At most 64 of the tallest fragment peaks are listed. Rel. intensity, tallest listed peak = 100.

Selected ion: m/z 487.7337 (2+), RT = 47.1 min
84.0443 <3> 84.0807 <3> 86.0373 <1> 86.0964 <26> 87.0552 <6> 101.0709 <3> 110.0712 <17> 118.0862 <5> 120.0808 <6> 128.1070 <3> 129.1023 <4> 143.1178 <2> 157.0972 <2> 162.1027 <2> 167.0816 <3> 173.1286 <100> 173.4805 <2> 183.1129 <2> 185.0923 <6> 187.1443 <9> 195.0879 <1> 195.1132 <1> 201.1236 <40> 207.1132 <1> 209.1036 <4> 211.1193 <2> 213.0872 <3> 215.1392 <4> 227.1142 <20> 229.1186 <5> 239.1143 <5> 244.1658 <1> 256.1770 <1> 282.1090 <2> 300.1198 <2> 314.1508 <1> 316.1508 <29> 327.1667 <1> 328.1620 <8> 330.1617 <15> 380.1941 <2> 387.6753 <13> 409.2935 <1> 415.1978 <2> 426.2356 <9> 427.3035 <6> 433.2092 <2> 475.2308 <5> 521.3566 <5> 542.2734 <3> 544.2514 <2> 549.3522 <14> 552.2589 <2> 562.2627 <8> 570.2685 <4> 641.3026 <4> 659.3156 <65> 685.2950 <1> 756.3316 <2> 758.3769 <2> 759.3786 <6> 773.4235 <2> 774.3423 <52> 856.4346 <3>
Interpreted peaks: 227.11 -> y2, 328.16 -> y3, 475.23 -> y4, 562.26 -> y5, 659.32 -> y6, 330.16 -> y6^2, 774.34 -> y7, 387.68 -> y7^2, 201.12 -> b2, 316.15 -> b3, 209.10 -> y2-18, 544.25 -> y5-18, 641.30 -> y6-18, 756.33 -> y7-18, 183.11 -> b2-18, 173.13 -> a2, 157.10 -> internal PS-28, 167.08 -> internal PS-18, 185.09 -> internal PS, 211.12 -> internal TH-28, 213.09 -> internal DP, 229.12 -> internal LD, 239.11 -> internal TH, 282.11 -> internal DPS-18, 300.12 -> internal DPS, 433.21 -> internal PSFT, 570.27 -> internal PSFTH, 86.10 -> immonium L/I, 110.07 -> immonium H, 120.08 -> immonium F
Match: SLDPSFTHA (confidence 99%)
Formula: C43H63N11O15
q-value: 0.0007
Neutral mass: 973.453 Da
Order not shown by the fragments: S1-L2, H8-A9

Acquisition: The biological source of the sample is Homo sapiens. Recorded for this sample: run type: fraction series; strain: SK-N-MC expressing HLA-A*02:01; material: cells; health: Ewing sarcoma; treatment: interferon gamma; dose: 100 IU/mL; time: 24 h; extract: HLA class I peptides (bb7.2 immunoprecipitation); fraction: 5. These peptides were analyzed without prior protease digestion. MS/MS on Orbitrap Fusion, fragmentation by HCD.